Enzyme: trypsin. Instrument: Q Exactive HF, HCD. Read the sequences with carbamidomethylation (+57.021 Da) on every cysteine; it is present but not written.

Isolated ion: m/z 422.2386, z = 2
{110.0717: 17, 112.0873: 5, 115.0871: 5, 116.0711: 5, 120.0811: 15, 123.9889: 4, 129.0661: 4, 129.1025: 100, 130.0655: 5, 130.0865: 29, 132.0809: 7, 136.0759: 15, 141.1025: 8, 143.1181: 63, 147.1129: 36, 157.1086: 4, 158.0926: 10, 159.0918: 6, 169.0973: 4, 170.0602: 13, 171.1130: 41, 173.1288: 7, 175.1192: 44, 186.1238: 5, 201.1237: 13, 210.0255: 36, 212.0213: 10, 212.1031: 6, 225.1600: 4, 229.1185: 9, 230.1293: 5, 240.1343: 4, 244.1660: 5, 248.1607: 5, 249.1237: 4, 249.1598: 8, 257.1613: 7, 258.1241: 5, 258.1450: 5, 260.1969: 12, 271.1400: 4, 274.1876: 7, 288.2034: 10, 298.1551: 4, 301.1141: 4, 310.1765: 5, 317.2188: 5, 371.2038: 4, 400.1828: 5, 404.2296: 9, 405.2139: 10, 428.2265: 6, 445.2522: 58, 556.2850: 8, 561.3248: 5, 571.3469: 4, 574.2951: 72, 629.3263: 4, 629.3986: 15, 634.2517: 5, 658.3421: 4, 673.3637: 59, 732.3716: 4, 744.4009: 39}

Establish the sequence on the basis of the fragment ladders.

The precursor, m/z 422.2386 with charge state 2+, has neutral mass 842.463 Da.

y-ion series, C-terminus onward, starting at 19.018 (water plus a proton):
y1 175.1192: +156.1014 = R
y2 274.1876: +99.0684 = V
y4 445.2522: +171.0646 = tentatively G + N, order unknown
y5 574.2951: +129.0429 = E
y6 673.3637: +99.0686 = V
y7 744.4009: +71.0372 = A
From the last y ion up to MH+: 99.07 = V

Sequence with mass gaps: VAVE(171.0646 Da)VR.

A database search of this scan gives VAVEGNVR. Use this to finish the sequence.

GN accounts for the 171.0646 gap (calc. 171.064).
Total: 842.461 Da calculated, 842.463 Da from the precursor.

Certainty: 99%
Ion assignments:
mz,ion
112.0873,imm R-NH3
143.1181,a2
157.1086,y1-H2O
158.0926,y1-NH3
171.1130,b2
175.1192,y1
201.1237,internal VE-CO
229.1185,internal VE
257.1613,y2-NH3
271.1400,internal GNV
274.1876,y2
301.1141,internal EGN
371.2038,y3-NH3
400.1828,internal VEGN
428.2265,y4-NH3
445.2522,y4
556.2850,y5-H2O
574.2951,y5
673.3637,y6
744.4009,y7